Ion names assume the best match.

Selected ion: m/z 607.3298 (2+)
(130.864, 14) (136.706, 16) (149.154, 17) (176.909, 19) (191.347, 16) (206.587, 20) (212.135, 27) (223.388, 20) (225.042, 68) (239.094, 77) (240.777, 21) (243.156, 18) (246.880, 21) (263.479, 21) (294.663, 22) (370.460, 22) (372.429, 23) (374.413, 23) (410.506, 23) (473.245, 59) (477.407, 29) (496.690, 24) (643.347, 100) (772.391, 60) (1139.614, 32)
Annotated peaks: 473.245 y_4 | 643.347 y_6 +GL | 772.391 y_7 +E
Top hit: LSQLEGLPSNR - high, 90%
Theoretical neutral mass: 1212.6463 Da; Matched intensity: 28%; Measured neutral mass: 1212.645 Da; Order not shown by the fragments: L1-L4, G6-L7, P8-R11

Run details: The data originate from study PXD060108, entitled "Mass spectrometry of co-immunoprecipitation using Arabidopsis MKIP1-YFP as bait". organism=Arabidopsis thaliana. Recorded for this sample: strain: Col-0; extract: anti-YFP co-immunoprecipitate. The peptides come from proteins digested with trypsin. Note that the instrument was Q Exactive. Fragment m/z values are singly charged equivalents where a charge could be assigned, and as recorded otherwise.